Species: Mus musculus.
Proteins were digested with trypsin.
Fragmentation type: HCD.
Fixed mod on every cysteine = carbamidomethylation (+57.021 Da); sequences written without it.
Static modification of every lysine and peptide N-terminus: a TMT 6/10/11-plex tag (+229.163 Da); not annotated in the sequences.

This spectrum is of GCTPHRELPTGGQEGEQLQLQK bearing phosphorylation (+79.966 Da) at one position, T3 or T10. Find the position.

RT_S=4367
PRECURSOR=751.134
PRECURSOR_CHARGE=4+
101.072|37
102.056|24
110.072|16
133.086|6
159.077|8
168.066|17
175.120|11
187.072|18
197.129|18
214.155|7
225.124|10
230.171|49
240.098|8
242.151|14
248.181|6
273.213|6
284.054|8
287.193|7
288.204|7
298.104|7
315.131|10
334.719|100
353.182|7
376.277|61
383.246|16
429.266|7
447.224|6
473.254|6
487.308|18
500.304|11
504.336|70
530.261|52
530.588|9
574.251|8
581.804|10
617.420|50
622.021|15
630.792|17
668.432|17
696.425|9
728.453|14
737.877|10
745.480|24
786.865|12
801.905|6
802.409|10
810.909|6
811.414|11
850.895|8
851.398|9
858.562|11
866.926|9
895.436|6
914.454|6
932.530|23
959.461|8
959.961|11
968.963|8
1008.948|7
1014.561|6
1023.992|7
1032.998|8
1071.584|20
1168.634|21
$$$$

Answer: T3 (GCT[Phospho]PHRELPTGGQEGEQLQLQK). b7 2+ at 574.251 and b8 2+ at 630.792 can be explained by T3 but not by T10.

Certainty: firm
Fragment annotation: 376.277 y1 | 504.336 y2 | 617.420 y3 | 745.480 y4 | 858.562 y5 | 287.193 b1 | 447.224 b2 | 574.251 b7 2+ | 630.792 b8 2+ | 786.865 b12 2+ | 850.895 b13 2+ | 487.308 y2-NH3 | 728.453 y4-NH3 | 530.261 b3-H3PO4 | 581.804 b8-H3PO4 2+ | 737.877 b12-H3PO4 2+ | 801.905 b13-H3PO4 2+ | 959.461 b16-H3PO4 2+ | 315.131 int. GQE | 101.072 immonium Q | 102.056 immonium E | 110.072 immonium H | 230.171 intact tag | 802.409 b13-H3PO4 2+ isotope | 851.398 b13 2+ isotope | 959.961 b16-H3PO4 2+ isotope